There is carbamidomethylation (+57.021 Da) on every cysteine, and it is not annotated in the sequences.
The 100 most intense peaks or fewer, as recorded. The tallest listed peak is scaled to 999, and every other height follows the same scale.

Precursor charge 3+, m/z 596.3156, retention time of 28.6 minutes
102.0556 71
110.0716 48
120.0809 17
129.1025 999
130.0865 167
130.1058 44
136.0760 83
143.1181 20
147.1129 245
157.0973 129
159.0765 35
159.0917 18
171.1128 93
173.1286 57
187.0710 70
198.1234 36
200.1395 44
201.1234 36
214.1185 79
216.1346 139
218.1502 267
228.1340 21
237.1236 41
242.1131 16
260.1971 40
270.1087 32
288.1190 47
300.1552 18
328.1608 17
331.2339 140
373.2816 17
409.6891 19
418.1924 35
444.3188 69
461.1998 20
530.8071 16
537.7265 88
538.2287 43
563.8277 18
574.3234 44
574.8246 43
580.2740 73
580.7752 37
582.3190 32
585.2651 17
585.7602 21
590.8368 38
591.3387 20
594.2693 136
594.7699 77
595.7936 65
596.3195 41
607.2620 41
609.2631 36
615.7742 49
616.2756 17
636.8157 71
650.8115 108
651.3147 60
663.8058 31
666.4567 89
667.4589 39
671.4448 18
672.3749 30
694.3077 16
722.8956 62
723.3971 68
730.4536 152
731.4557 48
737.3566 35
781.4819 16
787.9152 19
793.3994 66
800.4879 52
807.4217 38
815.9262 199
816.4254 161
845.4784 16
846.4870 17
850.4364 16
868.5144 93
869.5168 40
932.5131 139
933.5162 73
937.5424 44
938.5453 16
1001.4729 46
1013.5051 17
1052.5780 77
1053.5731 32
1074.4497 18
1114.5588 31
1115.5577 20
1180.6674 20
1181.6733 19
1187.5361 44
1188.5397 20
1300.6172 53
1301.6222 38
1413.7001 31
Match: (carb)-LGETYKDHENIIIAK
How sure: 0.90
Other possibilities: none close
Elemental formula: C79H127N21O26 | Monoisotopic mass: 1785.9261 Da | Error: -0.6 ppm | Explained intensity: 56% | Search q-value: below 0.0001 | Protein: Protein disulfide-isomerase (P4hb, P09103) | Organism: Mus musculus | Order taken from the database: none
Fragment assignments:
- 102.0556: imm E
- 110.0716: imm H
- 129.1025: a1
- 130.0865: y1-NH3
- 130.1058: a1 M+1
- 136.0760: imm Y
- 147.1129: y1
- 157.0973: b1
- 159.0765: internal-GE-CO
- 187.0710: internal-GE
- 200.1395: y2-H2O
- 201.1234: y2-NH3
- 214.1185: b2
- 218.1502: y2
- 228.1340: internal-NI
- 270.1087: internal-GET-H2O
- 288.1190: internal-GET
- 331.2339: y3
- 444.3188: y4
- 582.3190: y10-NH3^2
- 590.8368: y10^2
- 591.3387: y10^2 M+1
- 596.3195: precursor^3
- 615.7742: b10^2
- 616.2756: b10^2 M+1
- 663.8058: b11-NH3^2
- 671.4448: y6
- 672.3749: y11^2
- 722.8956: y12^2
- 723.3971: y12^2 M+1
- 800.4879: y7
- 815.9262: y14^2
- 816.4254: y14^2 M+1
- 937.5424: y8
- 938.5453: y8 M+1
- 1052.5780: y9
- 1053.5731: y9 M+1
- 1180.6674: y10
- 1181.6733: y10 M+1

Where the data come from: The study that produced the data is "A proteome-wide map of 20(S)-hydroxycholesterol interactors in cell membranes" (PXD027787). Taxon: Mus musculus. Proteins were cut into peptides with trypsin. Method used for fragmentation: HCD.